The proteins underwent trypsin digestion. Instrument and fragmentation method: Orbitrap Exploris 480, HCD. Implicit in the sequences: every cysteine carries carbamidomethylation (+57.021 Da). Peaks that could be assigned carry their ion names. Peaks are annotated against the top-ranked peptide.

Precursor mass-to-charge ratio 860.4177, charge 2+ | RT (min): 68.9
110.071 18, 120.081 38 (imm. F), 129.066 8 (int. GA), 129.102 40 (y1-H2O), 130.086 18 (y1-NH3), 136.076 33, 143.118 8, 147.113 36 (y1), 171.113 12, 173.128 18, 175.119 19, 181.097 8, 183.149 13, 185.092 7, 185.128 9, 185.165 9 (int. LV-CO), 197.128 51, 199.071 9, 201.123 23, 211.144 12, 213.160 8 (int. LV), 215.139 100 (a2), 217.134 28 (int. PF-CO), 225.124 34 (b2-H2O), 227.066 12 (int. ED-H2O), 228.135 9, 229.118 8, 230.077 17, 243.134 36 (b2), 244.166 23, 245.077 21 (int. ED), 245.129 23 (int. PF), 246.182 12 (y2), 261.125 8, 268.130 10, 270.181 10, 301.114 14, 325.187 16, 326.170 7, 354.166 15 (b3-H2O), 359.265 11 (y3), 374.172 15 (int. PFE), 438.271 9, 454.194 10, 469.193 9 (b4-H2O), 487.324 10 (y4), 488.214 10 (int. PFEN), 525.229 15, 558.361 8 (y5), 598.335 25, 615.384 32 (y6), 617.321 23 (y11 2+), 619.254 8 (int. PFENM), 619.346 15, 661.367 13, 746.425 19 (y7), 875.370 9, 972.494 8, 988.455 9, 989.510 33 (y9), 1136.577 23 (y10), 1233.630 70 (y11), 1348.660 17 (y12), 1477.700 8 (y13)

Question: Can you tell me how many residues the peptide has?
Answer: Residues: 15.

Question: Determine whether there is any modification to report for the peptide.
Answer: No, none.

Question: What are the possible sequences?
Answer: ELEDPFENMGAQLVK [firm, 99%]

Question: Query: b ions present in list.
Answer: b2.

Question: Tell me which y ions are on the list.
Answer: y1, y2, y3, y4, y5, y6, y7, y9, y10, y11, y12 and y13.

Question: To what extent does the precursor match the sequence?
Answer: Expected m/z 860.4165; deviation +1.3 ppm.